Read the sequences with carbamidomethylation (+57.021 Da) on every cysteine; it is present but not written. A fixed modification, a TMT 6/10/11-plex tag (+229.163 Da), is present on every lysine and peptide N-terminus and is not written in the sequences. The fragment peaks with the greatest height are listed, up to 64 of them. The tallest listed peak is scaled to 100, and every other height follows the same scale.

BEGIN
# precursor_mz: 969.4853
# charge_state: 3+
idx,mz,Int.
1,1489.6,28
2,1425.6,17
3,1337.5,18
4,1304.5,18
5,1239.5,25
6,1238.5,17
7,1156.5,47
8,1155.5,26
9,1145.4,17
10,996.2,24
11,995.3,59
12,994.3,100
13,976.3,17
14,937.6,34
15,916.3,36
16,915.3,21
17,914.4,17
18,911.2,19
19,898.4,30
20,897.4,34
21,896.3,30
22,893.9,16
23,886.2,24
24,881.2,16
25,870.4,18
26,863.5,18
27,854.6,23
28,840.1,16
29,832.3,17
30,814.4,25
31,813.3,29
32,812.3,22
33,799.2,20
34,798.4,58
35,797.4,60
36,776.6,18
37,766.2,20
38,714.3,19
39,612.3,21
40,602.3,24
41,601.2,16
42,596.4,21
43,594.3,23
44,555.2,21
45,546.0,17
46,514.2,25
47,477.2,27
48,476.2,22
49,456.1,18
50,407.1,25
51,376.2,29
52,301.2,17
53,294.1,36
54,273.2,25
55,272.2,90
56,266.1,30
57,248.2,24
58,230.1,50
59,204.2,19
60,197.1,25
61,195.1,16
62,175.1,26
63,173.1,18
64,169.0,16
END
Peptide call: TNS[+79.9663]AEVTPPVLSVM[+15.9949]GEATPVSIEPR
Match probability: 0.55
Runners-up: T[+79.9663]NSAEVTPPVLSVM[+15.9949]GEATPVSIEPR 0.40
Too few site-determining ions to place the modification firmly.
From protein: Mitotic deacetylase-associated SANT domain protein (MIDEAS, Q6PJG2)
Taxon: Homo sapiens
Neutral mass: 2905.434 Da
Annotated peaks, taking the likeliest candidate: y1 (175.1), y2 (272.2), y4 (514.2), y5 (601.2), y5^2+ (301.2), y7 (797.4), y11 (1155.5), b3 (612.3), b5 (812.3), b6 (911.2), b5-98 (714.3), b7-98 (914.4), b7-18 (994.3), b7-18 M+1 (995.3)

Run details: Sample species: Homo sapiens. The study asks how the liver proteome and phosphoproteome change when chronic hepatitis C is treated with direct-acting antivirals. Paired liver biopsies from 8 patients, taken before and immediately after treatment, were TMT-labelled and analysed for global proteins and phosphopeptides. Conditions of this sample: material: liver biopsy; clinical group: chronic hepatitis C virus infection; treatment: before and after direct-acting antiviral therapy mixed in TMT plex. What were the spectra measured on? Orbitrap Fusion. Fragment masses are of low resolution, good to about 0.5 m/z.